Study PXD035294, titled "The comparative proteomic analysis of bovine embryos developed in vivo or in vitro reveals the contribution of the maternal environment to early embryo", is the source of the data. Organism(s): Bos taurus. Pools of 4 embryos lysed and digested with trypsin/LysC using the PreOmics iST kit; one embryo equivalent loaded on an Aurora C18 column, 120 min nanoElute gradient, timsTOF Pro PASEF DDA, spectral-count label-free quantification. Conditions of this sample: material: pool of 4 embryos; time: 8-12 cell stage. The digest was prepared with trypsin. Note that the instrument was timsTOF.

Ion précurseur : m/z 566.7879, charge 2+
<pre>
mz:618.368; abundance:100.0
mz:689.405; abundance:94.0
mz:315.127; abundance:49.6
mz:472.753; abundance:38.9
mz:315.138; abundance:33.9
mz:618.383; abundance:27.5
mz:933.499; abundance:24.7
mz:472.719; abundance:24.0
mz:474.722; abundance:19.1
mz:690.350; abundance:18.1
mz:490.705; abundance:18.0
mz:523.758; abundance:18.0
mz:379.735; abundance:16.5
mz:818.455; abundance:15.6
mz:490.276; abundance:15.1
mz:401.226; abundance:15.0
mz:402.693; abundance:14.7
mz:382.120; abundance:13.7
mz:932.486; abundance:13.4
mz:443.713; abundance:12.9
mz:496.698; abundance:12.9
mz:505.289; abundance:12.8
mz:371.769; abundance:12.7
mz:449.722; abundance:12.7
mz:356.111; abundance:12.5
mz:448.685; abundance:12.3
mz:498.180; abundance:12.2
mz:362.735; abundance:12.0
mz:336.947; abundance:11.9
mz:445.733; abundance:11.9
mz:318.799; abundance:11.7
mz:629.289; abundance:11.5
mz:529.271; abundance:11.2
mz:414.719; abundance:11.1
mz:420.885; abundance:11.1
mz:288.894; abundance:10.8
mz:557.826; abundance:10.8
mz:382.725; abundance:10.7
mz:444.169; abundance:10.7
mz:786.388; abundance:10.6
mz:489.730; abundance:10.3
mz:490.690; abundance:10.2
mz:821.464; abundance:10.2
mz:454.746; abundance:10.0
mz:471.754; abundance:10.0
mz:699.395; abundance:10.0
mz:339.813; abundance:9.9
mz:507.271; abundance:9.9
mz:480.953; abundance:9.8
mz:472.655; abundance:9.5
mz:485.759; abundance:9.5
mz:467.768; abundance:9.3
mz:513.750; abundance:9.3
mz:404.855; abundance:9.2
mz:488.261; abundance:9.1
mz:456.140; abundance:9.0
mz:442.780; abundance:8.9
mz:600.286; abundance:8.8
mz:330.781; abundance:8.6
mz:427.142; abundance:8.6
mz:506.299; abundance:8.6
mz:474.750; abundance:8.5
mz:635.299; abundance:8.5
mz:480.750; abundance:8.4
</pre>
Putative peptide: AENEALAMRK
Confidence in the match: 99%
Other possibilities: n/a
Calculated mass: 1131.5706 Da
Error: -8.3 ppm
Matched intensity: 24%
Bond coverage: 5 of 9
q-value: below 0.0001
Protein: B-cell receptor-associated protein (BCAP31, Q5E9F1)
Residues whose order the peaks leave open: A1-E2, A7-K10
Annotation: y6 (689.405); b3 (315.127); y5 (618.383); y7 (818.455); y8 (932.486); y4 (505.289); b5-NH3 (498.180); b4 (444.169); y4-NH3 (488.261); b4-NH3 (427.142)